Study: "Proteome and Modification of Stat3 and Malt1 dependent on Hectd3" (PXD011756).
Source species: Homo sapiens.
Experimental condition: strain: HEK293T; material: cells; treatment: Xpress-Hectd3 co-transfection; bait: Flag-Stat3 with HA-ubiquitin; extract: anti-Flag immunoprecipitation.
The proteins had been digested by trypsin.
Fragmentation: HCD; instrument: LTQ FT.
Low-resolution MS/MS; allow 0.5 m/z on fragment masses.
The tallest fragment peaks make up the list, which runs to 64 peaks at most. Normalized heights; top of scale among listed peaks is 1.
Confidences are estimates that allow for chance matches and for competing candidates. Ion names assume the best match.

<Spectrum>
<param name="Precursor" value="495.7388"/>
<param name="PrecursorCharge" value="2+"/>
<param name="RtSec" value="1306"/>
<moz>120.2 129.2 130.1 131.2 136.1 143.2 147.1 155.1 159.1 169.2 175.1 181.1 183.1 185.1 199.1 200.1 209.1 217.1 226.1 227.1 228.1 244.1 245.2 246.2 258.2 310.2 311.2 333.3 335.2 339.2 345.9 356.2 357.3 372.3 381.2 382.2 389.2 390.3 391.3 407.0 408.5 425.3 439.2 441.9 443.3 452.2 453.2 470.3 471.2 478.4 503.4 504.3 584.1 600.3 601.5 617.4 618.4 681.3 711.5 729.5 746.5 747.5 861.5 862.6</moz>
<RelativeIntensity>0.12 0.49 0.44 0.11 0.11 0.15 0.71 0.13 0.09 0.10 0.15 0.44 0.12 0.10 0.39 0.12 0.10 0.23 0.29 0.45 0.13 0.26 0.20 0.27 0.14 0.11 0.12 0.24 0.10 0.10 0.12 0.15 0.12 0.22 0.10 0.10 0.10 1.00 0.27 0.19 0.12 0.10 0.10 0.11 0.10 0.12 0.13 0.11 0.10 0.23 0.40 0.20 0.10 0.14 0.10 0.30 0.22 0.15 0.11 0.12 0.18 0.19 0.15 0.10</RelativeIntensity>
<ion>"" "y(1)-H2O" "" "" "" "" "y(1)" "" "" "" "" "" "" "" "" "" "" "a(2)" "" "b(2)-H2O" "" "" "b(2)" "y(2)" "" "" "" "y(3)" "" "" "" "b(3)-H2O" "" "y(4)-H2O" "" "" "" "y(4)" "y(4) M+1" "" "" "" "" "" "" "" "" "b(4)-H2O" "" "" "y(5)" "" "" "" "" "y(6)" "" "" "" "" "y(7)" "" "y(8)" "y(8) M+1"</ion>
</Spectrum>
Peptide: EDENLGSVK - 99%
Mods: none | Calculated monoisotopic mass: 989.4666 Da | Explained intensity: 44% | Bond coverage: 8 of 8 | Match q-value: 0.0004 | Organism: Homo sapiens